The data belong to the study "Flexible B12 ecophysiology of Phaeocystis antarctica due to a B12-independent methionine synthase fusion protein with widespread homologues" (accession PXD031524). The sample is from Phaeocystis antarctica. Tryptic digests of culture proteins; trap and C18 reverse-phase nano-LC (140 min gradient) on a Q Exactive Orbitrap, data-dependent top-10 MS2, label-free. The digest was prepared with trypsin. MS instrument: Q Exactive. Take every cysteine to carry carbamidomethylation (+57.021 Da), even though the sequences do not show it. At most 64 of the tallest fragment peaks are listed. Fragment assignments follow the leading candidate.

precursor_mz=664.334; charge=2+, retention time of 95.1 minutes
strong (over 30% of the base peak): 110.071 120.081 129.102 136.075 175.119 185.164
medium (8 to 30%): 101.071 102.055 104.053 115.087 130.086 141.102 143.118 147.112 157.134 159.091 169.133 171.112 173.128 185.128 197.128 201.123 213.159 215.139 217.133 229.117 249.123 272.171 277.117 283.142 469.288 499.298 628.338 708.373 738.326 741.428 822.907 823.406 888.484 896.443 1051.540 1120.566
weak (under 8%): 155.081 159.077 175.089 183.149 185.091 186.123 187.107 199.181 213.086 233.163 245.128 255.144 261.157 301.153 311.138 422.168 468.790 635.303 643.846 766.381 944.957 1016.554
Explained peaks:
175.119,y1
272.171,y2
499.298,y4
628.338,y5
741.428,y6
888.484,y7
1051.540,y8
277.117,b2
255.144,y2-NH3
422.168,b3-H2O
102.055,a1
249.123,a2
120.081,F immonium
136.075,Y immonium
Best match: EFYFLELNPR (prob. 90%)
Modifications: none
Formula: C64H90N14O17
Bond coverage: 7 of 9
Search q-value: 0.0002
Observed mass: 1326.653 Da